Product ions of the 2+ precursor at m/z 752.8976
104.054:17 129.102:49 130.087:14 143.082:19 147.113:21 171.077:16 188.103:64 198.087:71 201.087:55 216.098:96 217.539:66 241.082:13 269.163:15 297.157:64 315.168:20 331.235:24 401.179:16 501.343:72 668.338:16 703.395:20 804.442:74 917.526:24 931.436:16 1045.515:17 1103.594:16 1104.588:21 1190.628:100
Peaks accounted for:
m/z 147.113: y1 +K
m/z 331.235: y3 +AL
m/z 501.343: y5 +GI
m/z 703.395: y7 +SD
m/z 804.442: y8 +T
m/z 917.526: y9 +L
m/z 1103.594: y11 +AD
m/z 1190.628: y12 +S
m/z 216.098: b2 +NT
m/z 315.168: b3 +V
m/z 129.102: y1-H2O
m/z 130.087: y1-NH3
m/z 198.087: b2-H2O
m/z 297.157: b3-H2O
m/z 188.103: a2
Call: NTVSADLTSDGIALK (secure, 99%)
Elemental formula: C63H109N17O25; Theoretical neutral mass: 1503.7781 Da; Error: +1.7 ppm; Share of listed intensity explained: 72%; Cleavages seen: 9 of 14; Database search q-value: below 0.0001; Measured neutral mass: 1503.781 Da

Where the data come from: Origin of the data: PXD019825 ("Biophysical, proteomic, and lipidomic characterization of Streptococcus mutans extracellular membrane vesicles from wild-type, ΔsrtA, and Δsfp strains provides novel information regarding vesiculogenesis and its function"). Organism: Streptococcus mutans serotype C. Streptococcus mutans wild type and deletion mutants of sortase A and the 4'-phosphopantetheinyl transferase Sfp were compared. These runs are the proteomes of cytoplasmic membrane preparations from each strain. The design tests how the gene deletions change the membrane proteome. Sample conditions: material: cytoplasmic membrane; medium: Terleckyj defined medium; genotype: srtA deletion. Digested with trypsin. The instrument in this experiment was Q Exactive HF.